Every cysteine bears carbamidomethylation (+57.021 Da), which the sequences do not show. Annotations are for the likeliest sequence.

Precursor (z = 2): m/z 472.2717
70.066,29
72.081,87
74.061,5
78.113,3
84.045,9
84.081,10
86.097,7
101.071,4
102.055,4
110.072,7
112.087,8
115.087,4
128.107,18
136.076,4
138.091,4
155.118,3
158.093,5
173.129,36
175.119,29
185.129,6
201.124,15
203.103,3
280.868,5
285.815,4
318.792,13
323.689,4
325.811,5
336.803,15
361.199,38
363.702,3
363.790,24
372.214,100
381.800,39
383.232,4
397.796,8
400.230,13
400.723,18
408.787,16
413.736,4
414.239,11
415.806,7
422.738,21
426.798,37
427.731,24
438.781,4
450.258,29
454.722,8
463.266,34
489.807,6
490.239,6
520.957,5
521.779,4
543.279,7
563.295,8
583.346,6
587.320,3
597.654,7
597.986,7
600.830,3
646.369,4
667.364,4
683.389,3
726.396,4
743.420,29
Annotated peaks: 175.119 = y1 +R | 361.199 = y2 +W | 490.239 = y3 +E | 646.369 = y4 +K(+28.03) | 323.689 = y4 2+ | 743.420 = y5 +P | 372.214 = y5 2+ | 422.738 = y6 2+ +T | 201.124 = b2 +VT | 583.346 = b5 +PK(+28.03)E | 158.093 = y1-NH3 | 726.396 = y5-NH3 | 363.702 = y5-NH3 2+ | 413.736 = y6-H2O 2+ | 173.129 = a2 | 463.266 = parent-H2O 2+ | 383.232 = internal-PK(+28.03)E | 70.066 = immonium P | 72.081 = immonium V | 74.061 = immonium T | 84.045 = immonium E-H2O | 102.055 = immonium E | 112.087 = immonium R-NH3
Candidate peptides:
1) VTPK(+28.03)EWR	90%
Modified residues: dimethylation on K4
Formula: C44H70N12O11
Protein match: Cytochrome c oxidase subunit 7B, mitochondrial (Cox7b, P56393)
Location: 72-78
Observed mass: 942.529 Da

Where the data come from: The biological source of the sample is Mus musculus. Sample conditions: strain: C57BL/6; material: liver; health: healthy adult male; extract: tryptic and Lys-C peptides; mix: light and heavy dimethyl-labelled liver digest 1:1. Enzyme used for proteolysis: trypsin. For these measurements the instrument was Q Exactive.